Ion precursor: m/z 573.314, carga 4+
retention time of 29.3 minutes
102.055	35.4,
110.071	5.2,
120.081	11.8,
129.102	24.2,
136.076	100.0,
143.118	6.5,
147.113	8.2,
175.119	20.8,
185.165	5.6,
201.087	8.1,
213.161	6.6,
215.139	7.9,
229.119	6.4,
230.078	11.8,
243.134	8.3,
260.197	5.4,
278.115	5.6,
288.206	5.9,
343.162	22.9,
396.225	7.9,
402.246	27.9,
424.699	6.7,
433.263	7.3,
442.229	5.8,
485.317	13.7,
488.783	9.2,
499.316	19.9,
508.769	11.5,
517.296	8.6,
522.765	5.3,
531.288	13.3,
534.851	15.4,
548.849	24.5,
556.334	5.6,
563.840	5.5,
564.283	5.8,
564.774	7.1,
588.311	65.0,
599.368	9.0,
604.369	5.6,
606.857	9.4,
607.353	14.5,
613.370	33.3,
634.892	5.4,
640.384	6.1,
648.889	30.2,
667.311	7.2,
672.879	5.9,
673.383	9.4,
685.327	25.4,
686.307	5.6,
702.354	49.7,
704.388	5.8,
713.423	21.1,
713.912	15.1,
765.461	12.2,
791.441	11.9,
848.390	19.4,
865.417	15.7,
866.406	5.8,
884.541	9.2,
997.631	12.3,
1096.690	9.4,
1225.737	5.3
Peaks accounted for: 175.12 y1+ +R; 288.21 y2+ +L; 402.25 y3+ +N; 531.29 y4+ +E; 588.31 y5+ +G; 702.35 y6+ +N; 865.42 y7+ +Y; 243.13 b2+ +IE; 884.54 b7+; 997.63 b8+ +L; 499.32 b8++; 1096.69 b9+ +V; 548.85 b9++; 1225.74 b10+ +E; 613.37 b10++; 648.89 b11++ +A; 685.33 y6-NH3+; 848.39 y7-NH3+; 424.70 y7-NH3++; 607.35 b5-NH3+; 604.37 b10-H2O++; 640.38 b11-NH3++; 215.14 a2+; 185.17 internal LV-CO; 201.09 internal EA; 213.16 internal LV; 229.12 internal VE; 278.12 internal YN; 102.06 E immonium; 120.08 F immonium; 136.08 Y immonium
What it could be:
- IEKRPLFLVEAEYNGENLR, probability 0.99
Monoisotopic mass: 2289.2117 Da
Matched intensity: 66%
From protein: 3-dehydroquinate synthase (aroB', Q6M1B0)
Species: Methanococcus maripaludis
Measured neutral mass: 2289.227 Da

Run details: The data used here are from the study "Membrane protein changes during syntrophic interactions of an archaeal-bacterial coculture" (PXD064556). The study's record names Nitratidesulfovibrio vulgaris str. Hildenborough and Methanococcus maripaludis S2. Experimental condition: treatment: monoculture; material: whole cells; medium: CCMA medium, anaerobic, 37 °C; time: stationary phase. The protease here was trypsin. Run on Orbitrap Exploris 480, fragmented with HCD.